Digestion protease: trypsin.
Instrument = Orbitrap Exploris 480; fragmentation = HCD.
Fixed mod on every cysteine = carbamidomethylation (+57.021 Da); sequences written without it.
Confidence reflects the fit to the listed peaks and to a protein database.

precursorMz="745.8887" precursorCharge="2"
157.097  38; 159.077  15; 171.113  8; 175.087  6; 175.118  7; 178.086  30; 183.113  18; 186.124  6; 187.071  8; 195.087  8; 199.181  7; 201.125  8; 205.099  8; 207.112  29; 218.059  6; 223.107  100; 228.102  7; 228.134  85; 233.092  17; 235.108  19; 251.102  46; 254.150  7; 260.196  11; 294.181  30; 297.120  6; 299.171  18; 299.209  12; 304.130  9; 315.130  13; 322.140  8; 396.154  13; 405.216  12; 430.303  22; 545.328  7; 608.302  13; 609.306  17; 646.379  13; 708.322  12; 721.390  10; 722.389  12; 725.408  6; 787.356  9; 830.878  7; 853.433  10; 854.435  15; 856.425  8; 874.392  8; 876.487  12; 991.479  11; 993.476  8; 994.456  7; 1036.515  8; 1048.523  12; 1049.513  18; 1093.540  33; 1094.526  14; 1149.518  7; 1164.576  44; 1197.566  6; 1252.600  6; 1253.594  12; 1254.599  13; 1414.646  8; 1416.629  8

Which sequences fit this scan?
VGAVAGCMVTDGLIK - very strong

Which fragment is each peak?
b(2) = 157.097 | b(3) = 228.134 | y(2) = 260.196 | int. GAVA = 299.171 | y(4) = 430.303 | y(5) = 545.328 | y(6) = 646.379 | y(8) = 876.487 | y(9) = 1036.515 | y(10) = 1093.540 | y(11) = 1164.576